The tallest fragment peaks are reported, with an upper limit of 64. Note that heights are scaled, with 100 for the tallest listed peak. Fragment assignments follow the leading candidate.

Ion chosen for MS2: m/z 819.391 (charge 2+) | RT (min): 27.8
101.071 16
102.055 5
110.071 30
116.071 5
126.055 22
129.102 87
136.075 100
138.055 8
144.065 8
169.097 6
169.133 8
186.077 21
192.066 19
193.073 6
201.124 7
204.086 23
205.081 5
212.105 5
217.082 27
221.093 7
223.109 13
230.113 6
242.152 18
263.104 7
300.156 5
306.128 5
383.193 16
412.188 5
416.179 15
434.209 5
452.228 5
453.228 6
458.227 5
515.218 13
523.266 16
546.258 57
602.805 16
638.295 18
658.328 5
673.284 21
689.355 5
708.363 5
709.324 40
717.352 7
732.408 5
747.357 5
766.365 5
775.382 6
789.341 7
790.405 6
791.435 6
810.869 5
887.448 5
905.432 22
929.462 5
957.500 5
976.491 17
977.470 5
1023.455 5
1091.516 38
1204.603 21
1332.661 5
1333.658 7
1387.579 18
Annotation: y2 205.081; y3 306.128; y9 929.462; b4 452.228; b5 523.266; b6 638.295; b7 709.324; b9(2+) 453.228; b10 976.491; b11 1091.516; b11(2+) 546.258; b12 1204.603; b12(2+) 602.805; b13 1332.661; b14(2+) 717.352; y4-H2O 416.179; b4-H2O 434.209; b8-NH3 789.341; b9-H2O 887.448; b13-NH3(2+) 658.328; b14-H2O(2+) 708.363; b15-NH3(2+) 766.365; parent-NH3(2+) 810.869; int(ADL) 300.156; int(DAPV) 383.193; int(DLQT) 458.227; imm Q 101.071; imm H 110.071; b13 13C 1333.658
Best match: DAKHADAPVADLQTDA
Probability correct: 99%
Calculated mass: 1636.7693 Da
Explained intensity: 42%
Bonds covered: 10 of 15
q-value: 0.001
Source protein: Keratin-associated protein 19-2-like isoform X1 (LOC103514844, A0A1S4EIP7)
Stretches of unproven order: D1-H4, P8-V9, D15-A16

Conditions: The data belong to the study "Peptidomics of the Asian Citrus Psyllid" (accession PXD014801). The origin of the sample is Diaphorina citri. A protease was not used on the sample before the peptides were measured. The peptides were measured on Orbitrap Fusion Lumos.